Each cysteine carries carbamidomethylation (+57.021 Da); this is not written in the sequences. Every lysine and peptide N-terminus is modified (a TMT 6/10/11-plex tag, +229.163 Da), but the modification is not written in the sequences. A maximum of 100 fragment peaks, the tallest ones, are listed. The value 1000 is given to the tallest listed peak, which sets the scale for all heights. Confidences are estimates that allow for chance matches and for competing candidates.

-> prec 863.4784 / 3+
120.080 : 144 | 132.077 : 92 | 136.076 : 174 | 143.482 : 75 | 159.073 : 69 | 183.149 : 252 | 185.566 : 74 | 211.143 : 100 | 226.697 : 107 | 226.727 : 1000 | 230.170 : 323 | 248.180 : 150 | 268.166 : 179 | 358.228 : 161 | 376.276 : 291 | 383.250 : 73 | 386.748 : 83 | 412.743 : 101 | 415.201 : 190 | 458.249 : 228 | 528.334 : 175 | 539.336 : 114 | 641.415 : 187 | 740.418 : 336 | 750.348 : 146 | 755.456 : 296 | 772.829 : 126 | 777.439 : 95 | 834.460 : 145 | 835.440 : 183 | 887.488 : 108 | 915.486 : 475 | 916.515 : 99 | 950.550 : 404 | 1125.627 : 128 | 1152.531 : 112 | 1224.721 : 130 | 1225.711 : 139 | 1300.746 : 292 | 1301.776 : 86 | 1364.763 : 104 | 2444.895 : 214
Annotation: {"y1 +K": 376.276, "y2 +Y": 539.336, "y4 +SN": 740.418, "y6 +PI": 950.550, "y10": 1364.763, "b1 +Q": 358.228, "b3 +IG": 528.334, "b4 +I": 641.415, "b5 +N": 755.456, "b6 +C": 915.486, "b8 +PI": 1125.627, "b9 +V": 1224.721, "y10-CH4SO": 1300.746, "a6": 887.488, "internal-PGI": 268.166, "internal-PGIM[Oxidation]": 415.201, "imm Y": 136.076, "intact tag": 230.170, "b9 isotope": 1225.711}
Plausible peptides:
  QIGINCPIVPGIM[Oxidation]PISNYK	99%
Modified residues: oxidation on M13
Precursor error: -5.3 ppm
Explained intensity: 53%
Bonds covered: 11 of 18
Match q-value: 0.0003
Observed mass: 2587.413 Da
Order not fixed by the main ion series: I2-G3, P7-I8, P10-M13, P14-I15, S16-N17

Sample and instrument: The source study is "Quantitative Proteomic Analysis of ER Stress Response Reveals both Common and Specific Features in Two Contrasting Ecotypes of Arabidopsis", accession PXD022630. The sample is from Arabidopsis thaliana. The sample: material: whole seedlings. Digested with trypsin. Fragmentation: HCD; instrument: Q Exactive.